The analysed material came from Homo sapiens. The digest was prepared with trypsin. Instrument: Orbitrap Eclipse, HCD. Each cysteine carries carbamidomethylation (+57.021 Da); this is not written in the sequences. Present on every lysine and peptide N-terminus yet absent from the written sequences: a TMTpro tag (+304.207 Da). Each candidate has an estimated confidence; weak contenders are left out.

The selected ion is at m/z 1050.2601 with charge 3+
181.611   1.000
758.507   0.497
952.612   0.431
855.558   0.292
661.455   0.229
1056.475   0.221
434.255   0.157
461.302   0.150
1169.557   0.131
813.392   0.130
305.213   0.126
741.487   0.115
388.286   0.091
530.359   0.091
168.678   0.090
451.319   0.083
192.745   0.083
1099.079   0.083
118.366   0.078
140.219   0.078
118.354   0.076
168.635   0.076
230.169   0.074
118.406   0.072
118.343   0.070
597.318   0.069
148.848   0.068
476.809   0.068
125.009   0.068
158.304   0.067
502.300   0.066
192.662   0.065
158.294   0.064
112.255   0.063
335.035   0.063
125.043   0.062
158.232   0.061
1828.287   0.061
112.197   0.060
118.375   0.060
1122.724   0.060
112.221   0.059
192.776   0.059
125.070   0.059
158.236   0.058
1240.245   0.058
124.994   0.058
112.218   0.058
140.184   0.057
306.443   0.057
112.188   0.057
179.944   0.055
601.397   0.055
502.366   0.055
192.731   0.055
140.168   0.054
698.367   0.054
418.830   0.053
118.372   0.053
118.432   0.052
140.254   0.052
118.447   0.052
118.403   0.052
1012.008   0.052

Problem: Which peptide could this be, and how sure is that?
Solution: EYTDENIQEGLAPKPPPPIK (prob. 99%)

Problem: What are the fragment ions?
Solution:
- cleaved tag, 305.213
- b1+, 434.255
- y1+, 451.319
- y6++, 476.809
- internal PPPPI, 502.300
- b2+, 597.318
- internal APK, 601.397
- y3+, 661.455
- b3+, 698.367
- y8++, 741.487
- y4+, 758.507
- b4+, 813.392
- y5+, 855.558
- y6+, 952.612
- b6+, 1056.475
- b14++, 1099.079
- b7+, 1169.557

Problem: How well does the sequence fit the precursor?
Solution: Expected m/z 1050.2619; deviation -1.7 ppm.